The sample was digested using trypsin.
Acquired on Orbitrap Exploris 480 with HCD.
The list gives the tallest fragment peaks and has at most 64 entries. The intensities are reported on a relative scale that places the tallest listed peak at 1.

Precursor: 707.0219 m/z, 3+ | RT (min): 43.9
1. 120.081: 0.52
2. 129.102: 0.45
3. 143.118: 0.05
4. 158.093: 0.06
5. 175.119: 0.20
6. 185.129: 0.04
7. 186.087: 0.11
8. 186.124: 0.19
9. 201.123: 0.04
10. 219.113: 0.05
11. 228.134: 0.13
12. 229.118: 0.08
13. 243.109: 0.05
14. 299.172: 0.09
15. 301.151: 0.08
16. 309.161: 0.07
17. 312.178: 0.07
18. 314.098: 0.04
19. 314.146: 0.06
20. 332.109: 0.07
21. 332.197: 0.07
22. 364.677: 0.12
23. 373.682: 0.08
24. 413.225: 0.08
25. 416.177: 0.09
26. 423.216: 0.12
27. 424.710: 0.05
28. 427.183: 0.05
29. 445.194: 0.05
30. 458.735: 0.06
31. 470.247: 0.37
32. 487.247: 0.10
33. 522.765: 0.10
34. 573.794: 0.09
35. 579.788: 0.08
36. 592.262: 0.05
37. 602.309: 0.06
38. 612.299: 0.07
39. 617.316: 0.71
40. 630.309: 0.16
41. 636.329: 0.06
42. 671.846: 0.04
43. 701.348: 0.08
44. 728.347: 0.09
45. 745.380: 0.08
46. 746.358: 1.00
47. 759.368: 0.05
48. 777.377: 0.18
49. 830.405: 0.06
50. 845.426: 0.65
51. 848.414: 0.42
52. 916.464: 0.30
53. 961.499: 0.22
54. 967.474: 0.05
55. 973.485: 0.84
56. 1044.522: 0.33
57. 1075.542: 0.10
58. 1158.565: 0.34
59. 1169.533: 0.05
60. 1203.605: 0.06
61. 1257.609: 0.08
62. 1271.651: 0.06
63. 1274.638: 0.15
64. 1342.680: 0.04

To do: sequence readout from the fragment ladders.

At charge 3+, a precursor m/z of 707.0219 gives a neutral mass of 2118.044 Da.

y ladder, read from the C-terminal end, beginning with water plus a proton (19.018):
y1 175.119: +156.101 = R
y2 312.178: +137.059 = H
y3 413.225: +101.047 = T
y4 470.247: +57.022 = G
y5 617.316: +147.069 = F
y6 746.358: +129.042 = E
y7 845.426: +99.068 = V
y8 916.464: +71.038 = A
y9 973.485: +57.021 = G
y10 1044.522: +71.037 = A
y11 1158.565: +114.043 = N
y12 1271.651: +113.086 = L/I
y13 1342.680: +71.029 = A
Subtract the last y ion from the whole peptide (MH+): 776.37 = a gap, left open

b ions: N-terminus first, starting mass one proton (1.007):
b2 186.124: +185.117 = a mass that would fit G + K
b3 301.151: +115.027 = D
b4 416.177: +115.026 = D
b6 630.309: +214.132 = a mass that would fit L/I + T
b7 777.377: +147.068 = F
b8 848.414: +71.037 = A
b9 961.499: +113.085 = L/I
b10 1075.542: +114.043 = N
b(n) 1203.605: +128.063 = a mass that would fit Q, or A + G
b(n) 1274.638: +71.033 = A

Putting the steps together: [185.117 Da]DD[214.132 Da]FALNAGAVEFGTHR. This is not a full sequence. Leu and Ile weigh the same, so both are written L.

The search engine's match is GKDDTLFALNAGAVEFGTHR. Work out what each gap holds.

185.117 = GK (calculated 185.116)
214.132 = TL (calculated 214.132)
Total: 2118.049 Da calculated, 2118.044 Da from the precursor.

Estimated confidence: 99%
Peak annotations:
746.36 → y6
973.49 → y9
617.32 → y5
845.43 → y7
120.08 → imm F
848.41 → b8
470.25 → y4
1158.57 → y11
1044.52 → y10
916.46 → y8
961.50 → b9
175.12 → y1
186.12 → b2
777.38 → b7
630.31 → b6
1274.64 → b13
228.13 → int(LN)
423.22 → y7²⁺
364.68 → y6-H2O²⁺
186.09 → int(NA)
1075.54 → b10
487.25 → y9²⁺
522.77 → y10²⁺
299.17 → int(ALN)
416.18 → b4
573.79 → b11²⁺
728.35 → y6-H2O
579.79 → y11²⁺
373.68 → y6²⁺
301.15 → b3
229.12 → int(VE)
701.35 → precursor-NH3³⁺
745.38 → y14²⁺
413.23 → y3
1257.61 → b13-NH3
309.16 → y5²⁺
312.18 → y2
332.11 → int(DDT)
332.20 → int(LFA)
612.30 → b6-H2O
158.09 → y1-NH3
1271.65 → y12
314.15 → int(NAGA)
458.74 → y8²⁺
602.31 → b12²⁺
1203.61 → b12
636.33 → y12²⁺
830.41 → b8-H2O
219.11 → int(FA)
967.47 → y18²⁺
445.19 → int(DDTL)
243.11 → int(NAG)
759.37 → b7-H2O
424.71 → b8²⁺
185.13 → int(AL)
201.12 → int(VE-CO)
671.85 → y13²⁺
1342.68 → y13
314.10 → int(DDT-H2O)